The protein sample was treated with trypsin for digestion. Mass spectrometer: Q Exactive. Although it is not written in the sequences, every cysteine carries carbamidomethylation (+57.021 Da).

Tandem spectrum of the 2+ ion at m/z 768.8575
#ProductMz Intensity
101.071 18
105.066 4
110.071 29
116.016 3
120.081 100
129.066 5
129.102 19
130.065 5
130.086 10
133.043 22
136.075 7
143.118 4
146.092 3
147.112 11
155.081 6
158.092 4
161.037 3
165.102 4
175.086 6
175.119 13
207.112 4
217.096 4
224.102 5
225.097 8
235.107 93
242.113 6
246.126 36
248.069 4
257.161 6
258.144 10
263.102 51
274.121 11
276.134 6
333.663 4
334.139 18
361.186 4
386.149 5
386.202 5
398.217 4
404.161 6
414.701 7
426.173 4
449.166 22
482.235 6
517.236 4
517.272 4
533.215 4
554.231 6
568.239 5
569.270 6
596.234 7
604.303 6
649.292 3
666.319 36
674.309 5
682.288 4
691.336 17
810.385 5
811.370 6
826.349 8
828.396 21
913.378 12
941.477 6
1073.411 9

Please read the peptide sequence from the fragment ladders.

Precursor m/z = 768.8575, charge = 2+, neutral mass = 1535.700 Da.

y ions in order from the C-terminus, measured from water plus a proton (19.018):
y1 147.112: +128.094 = K
y? 517.272: +370.160 = a stretch that the mass alone does not identify
y? 604.303: +87.031 = S
y? 691.336: +87.033 = S
y? 828.396: +137.060 = H
y? 941.477: +113.081 = L/I
Step from the final y ion to the whole peptide (MH+): 595.23 = a stretch that the mass alone does not identify

b ladder (N-terminus first), start = proton (1.007):
b2 263.102: +262.095 = possibly D + F, or M + M
b3 334.139: +71.037 = A
b4 449.166: +115.027 = D
b5 596.234: +147.068 = F

Sequence with mass gaps: <gap 262.095>ADFLHSS<gap 370.160>K. Read L as L or I.

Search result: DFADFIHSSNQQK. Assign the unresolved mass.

The gap of 262.095 is DF, calculated 262.095.
The gap of 370.160 is NQQ, calculated 370.160.
Whole peptide: calculated 1535.700 Da, measured 1535.700.

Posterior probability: 0.99
Interpreted peaks: y1 (147.112), y4 (517.272), y5 (604.303), y6 (691.336), y7 (828.396), y7++ (414.701), y8 (941.477), b2 (263.102), b3 (334.139), b4 (449.166), b5 (596.234), y1-H2O (129.102), y1-NH3 (130.086), y2-H2O (257.161), y2-NH3 (258.144), y3-NH3 (386.202), y6-NH3 (674.309), y7-H2O (810.385), y7-NH3 (811.370), a2 (235.107), a5 (568.239), internal HS (225.097), internal FIH (398.217), internal HSSN (426.173), Imm-Q (101.071), Imm-H (110.071), Imm-F (120.081)